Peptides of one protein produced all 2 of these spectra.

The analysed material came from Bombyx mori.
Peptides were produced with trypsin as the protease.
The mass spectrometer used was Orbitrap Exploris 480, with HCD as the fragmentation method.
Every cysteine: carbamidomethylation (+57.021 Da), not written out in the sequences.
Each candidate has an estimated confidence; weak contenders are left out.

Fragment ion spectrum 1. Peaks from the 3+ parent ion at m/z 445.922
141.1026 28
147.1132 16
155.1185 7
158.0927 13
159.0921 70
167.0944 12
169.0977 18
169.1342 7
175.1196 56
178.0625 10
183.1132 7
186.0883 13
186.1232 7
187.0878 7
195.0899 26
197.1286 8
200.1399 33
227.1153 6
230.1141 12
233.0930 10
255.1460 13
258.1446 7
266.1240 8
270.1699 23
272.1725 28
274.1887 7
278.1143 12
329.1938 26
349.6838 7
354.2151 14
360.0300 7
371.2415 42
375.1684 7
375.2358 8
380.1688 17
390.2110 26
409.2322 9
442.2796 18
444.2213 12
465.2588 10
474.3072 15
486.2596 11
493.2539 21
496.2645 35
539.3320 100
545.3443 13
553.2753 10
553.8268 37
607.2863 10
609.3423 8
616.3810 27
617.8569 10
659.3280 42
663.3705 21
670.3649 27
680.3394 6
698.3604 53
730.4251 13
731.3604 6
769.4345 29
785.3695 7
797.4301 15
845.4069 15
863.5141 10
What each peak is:
- 175.1196: y1 +R
- 274.1887: y2 +V
- 371.2415: y3 +P
- 186.1232: y3^2
- 442.2796: y4 +A
- 539.3320: y5 +P
- 270.1699: y5^2
- 863.5141: y9
- 553.8268: y11^2 +SR
- 617.8569: y12^2 +Q
- 230.1141: b2 +TQ
- 698.3604: b7
- 349.6838: b7^2
- 797.4301: b8 +V
- 158.0927: y1-17
- 354.2151: y3-17
- 609.3423: y12-17^2
- 553.2753: b5-17
- 390.2110: b8-18^2
- 670.3649: a7
- 769.4345: a8
Leading candidate: TQSRPGAVPAPVR
Confidence: 99%
Likely also present: GHANIWYSHPR (3+), giving b2 195.0899, b3 266.1240, y2 272.1725, b4 380.1688, y3 409.2322, b5 493.2539, y4 496.2645, y5 659.3280, y6 845.4069

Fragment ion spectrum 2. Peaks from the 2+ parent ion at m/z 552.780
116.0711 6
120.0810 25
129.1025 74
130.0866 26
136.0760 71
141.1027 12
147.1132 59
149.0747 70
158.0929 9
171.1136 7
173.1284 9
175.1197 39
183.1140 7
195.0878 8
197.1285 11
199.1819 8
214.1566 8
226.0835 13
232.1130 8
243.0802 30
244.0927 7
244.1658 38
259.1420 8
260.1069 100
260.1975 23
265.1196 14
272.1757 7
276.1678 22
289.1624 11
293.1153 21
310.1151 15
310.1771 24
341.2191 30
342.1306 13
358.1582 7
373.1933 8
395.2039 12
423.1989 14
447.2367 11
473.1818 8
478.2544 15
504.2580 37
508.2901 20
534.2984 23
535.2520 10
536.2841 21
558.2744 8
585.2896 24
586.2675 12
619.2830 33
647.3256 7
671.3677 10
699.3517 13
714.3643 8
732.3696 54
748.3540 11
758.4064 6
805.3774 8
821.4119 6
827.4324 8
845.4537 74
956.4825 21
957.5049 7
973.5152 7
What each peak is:
- 147.1132: y1 +K
- 310.1771: y2 +Y
- 447.2367: y3 +H
- 504.2580: y4 +G
- 619.2830: y5 +D
- 732.3696: y6 +I
- 845.4537: y7 +I
- 973.5152: y8 +Q
- 260.1069: b2 +MQ
- 373.1933: b3 +I
- 129.1025: y1-18
- 130.0866: y1-17
- 714.3643: y6-18
- 956.4825: y8-17
- 478.2544: y8-18^2
- 243.0802: b2-17
- 232.1130: a2
- 195.0878: GH internal
- 310.1151: DGH internal
- 423.1989: IDGH internal
- 473.1818: DGHY internal
- 136.0760: Y immonium
Leading candidate: MQIIDGHYK
Confidence: 99%

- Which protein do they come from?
  Uncharacterized protein (A0A8R1WGU3).

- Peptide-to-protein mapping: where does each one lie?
  MQIIDGHYK (89-97), TQSRPGAVPAPVR (105-117).

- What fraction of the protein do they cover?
  Coverage 3% (22/640 residues).